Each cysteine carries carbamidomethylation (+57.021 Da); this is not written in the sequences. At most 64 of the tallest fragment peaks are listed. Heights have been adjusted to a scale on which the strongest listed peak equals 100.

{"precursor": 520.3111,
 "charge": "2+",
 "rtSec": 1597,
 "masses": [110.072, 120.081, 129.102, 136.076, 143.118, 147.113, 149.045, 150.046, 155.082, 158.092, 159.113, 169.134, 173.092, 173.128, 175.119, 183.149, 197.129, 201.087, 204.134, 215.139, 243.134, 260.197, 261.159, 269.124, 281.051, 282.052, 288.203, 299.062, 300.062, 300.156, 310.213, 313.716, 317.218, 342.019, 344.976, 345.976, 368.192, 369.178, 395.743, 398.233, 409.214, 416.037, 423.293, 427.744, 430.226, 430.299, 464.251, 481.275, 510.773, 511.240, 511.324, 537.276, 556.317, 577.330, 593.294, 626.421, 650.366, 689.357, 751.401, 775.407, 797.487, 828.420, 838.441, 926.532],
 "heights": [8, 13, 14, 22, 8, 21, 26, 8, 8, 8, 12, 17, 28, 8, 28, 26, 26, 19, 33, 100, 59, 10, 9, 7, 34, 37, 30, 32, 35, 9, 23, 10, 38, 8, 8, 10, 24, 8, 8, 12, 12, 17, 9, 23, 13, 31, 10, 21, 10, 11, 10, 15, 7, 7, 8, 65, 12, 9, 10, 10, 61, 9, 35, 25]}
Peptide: LEGNPVILGK
Probability: 0.99
Modified residues: none | Elemental formula: C47H82N12O14 | Mass error: +0.3 ppm | Backbone bonds with an ion: 8 of 9 | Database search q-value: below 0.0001 | Protein match: Mimecan (OGN, P19879) | Taxon: Bos taurus | Stretches of unproven order: P5-V6
Interpreted peaks:
| m/z | ion |
|---|---|
| 147.11 | y1 |
| 204.13 | y2 |
| 317.22 | y3 |
| 430.30 | y4 |
| 626.42 | y6 |
| 313.72 | y6^2+ |
| 797.49 | y8 |
| 926.53 | y9 |
| 243.13 | b2 |
| 300.16 | b3 |
| 129.10 | y1-H2O |
| 593.29 | b6-NH3 |
| 215.14 | a2 |
| 269.12 | internal-GNP |
| 310.21 | internal-PVI |
| 368.19 | internal-GNPV |
| 423.29 | internal-PVIL |

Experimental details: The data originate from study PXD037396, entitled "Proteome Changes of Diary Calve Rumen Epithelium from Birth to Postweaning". Source species: Bos taurus. Conditions of this sample: strain: Holstein; material: rumen epithelium. The enzyme used for digestion was trypsin. Which instrument and fragmentation? Q Exactive HF and HCD.